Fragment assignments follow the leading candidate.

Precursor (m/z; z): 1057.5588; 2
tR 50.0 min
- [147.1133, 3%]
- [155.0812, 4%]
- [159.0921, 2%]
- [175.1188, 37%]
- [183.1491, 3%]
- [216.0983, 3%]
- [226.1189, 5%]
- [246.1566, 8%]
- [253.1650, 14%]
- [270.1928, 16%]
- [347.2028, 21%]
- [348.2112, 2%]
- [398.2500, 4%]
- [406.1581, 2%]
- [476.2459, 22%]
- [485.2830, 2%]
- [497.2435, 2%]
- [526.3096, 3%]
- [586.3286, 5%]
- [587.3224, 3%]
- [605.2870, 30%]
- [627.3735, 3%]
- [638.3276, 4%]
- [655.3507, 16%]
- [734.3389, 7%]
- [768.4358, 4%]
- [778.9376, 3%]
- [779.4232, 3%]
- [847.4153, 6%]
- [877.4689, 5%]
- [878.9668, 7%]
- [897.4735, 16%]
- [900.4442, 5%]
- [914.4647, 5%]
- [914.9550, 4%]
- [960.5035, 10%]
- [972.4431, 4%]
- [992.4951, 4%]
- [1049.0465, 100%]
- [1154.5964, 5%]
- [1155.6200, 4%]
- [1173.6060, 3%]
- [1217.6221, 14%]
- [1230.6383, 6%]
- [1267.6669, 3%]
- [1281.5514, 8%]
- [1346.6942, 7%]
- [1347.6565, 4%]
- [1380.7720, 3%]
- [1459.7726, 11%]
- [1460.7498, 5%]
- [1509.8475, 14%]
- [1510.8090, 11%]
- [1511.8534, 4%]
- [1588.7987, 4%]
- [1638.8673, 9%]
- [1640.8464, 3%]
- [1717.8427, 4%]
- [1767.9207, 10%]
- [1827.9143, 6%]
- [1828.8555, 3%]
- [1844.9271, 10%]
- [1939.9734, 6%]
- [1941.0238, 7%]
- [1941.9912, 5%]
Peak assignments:
- 175.1188: y1 +R
- 246.1566: y2 +A
- 347.2028: y3 +T
- 476.2459: y4 +E
- 605.2870: y5 +E
- 734.3389: y6 +E
- 847.4153: y7 +I
- 960.5035: y8 +L
- 1217.6221: y10 +EK
- 1346.6942: y11 +E
- 1459.7726: y12 +I
- 1588.7987: y13 +E
- 1844.9271: y15 +QQ
- 270.1928: b2 +IR
- 398.2500: b3 +Q
- 526.3096: b4 +Q
- 655.3507: b5 +E
- 768.4358: b6 +I
- 897.4735: b7 +E
- 1154.5964: b9 +EK
- 1380.7720: b11 +LI
- 1509.8475: b12 +E
- 1638.8673: b13 +E
- 1767.9207: b14 +E
- 1939.9734: b16 +TA
- 1827.9143: y15-NH3
- 914.4647: y15-NH3++
- 992.4951: y16-NH3++
- 253.1650: b2-NH3
- 638.3276: b5-NH3
- 1049.0465: p-NH3++
First choice: IRQQEIEEKLIEEETAR - 99%
PTMs: none; Formula: C89H152N26O33; Calculated mass: 2113.1015 Da; Precursor error: +0.7 ppm; Matched intensity: 75%; Cleavages seen: 14 of 16; Species: Mus musculus; Order not shown by the fragments: I1-R2, E8-K9

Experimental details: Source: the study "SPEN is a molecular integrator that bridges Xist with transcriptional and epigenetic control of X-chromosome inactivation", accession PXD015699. Derived from Mus musculus. Experimental condition: material: nuclear extract; extract: GFP-trap immunoprecipitate. Digested with trypsin. Fragmentation was carried out by HCD, with Q Exactive HF-X as the instrument.